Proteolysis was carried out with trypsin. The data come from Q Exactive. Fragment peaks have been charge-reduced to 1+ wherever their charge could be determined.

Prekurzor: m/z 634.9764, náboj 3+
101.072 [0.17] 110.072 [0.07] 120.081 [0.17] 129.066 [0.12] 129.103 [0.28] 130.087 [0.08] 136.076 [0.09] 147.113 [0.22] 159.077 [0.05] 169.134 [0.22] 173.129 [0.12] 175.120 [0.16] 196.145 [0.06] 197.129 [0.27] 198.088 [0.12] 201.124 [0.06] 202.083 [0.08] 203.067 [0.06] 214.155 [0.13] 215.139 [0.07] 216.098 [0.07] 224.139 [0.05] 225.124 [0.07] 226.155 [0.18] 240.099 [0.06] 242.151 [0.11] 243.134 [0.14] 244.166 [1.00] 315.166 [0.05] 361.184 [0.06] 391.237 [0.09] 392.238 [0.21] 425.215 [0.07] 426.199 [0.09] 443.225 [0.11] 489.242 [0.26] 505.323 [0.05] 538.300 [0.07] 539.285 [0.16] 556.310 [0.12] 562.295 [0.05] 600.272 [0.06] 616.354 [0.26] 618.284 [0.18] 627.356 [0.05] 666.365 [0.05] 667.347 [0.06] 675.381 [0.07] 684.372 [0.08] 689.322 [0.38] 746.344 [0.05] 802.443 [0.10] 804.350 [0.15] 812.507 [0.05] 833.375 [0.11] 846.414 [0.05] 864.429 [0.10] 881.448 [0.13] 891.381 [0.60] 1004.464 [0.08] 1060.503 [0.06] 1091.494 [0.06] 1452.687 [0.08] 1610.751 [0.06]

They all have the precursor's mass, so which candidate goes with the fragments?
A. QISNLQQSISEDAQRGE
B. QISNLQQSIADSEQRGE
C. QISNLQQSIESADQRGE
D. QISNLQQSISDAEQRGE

QISNLQQSISDAEQRGE (D).

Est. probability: 99%
Annotated peaks:
ion	m/z
y8	891.38
y6	689.32
y4	489.24
y5	618.28
a1	101.07
b5-NH3	539.29
y7	804.35
a2	214.16
b8-H2O	881.45
b5	556.31
b4	443.23
b2	242.15
b4-NH3	426.20
b6	684.37
y9	1004.46
b4-H2O	425.22
b2-NH3	225.12
b5-H2O	538.30
y10	1091.49
y3	361.18
b6-NH3	667.35
y5-H2O	600.27
internal ISN	315.17
b2-H2O	224.14